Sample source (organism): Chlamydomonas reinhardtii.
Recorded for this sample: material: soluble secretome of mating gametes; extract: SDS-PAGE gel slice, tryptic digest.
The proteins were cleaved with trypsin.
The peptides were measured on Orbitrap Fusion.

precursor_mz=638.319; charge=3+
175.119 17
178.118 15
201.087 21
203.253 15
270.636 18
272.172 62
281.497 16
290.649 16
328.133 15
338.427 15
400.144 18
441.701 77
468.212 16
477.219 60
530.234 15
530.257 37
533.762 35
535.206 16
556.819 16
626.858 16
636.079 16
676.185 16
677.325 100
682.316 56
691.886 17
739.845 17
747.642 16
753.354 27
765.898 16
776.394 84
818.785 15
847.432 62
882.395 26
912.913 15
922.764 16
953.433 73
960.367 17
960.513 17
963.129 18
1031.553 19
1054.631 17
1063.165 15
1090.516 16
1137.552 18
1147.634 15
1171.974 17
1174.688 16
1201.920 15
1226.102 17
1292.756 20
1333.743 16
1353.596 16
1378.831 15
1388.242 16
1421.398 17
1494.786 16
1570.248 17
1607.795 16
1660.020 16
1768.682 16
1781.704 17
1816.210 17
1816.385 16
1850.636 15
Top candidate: HESVTQAEALAVFEEPR
Confidence in the match: very strong
Also possible: none
Formula: C83H129N23O29; Explained intensity: 52%; Cleavages seen: 10 of 16; From protein: Ubiquitin carboxyl-terminal hydrolase (CHLRE_02g080350v5, A0A2K3E0J5); Protein positions: 151-167; Taxon: Chlamydomonas reinhardtii
Assignments: y5 at 677.325 | y6 at 776.394 | b8++ at 441.701 | b9 at 953.433 | y7 at 847.432 | y2 at 272.172 | b9++ at 477.219 | b6 at 682.316 | y4 at 530.257 | b10++ at 533.762 | b7 at 753.354 | b8 at 882.395 | internal-AE at 201.087 | y9 at 1031.553 | b11 at 1137.552 | y1 at 175.119 | y8 at 960.513 | b9-H2O++ at 468.212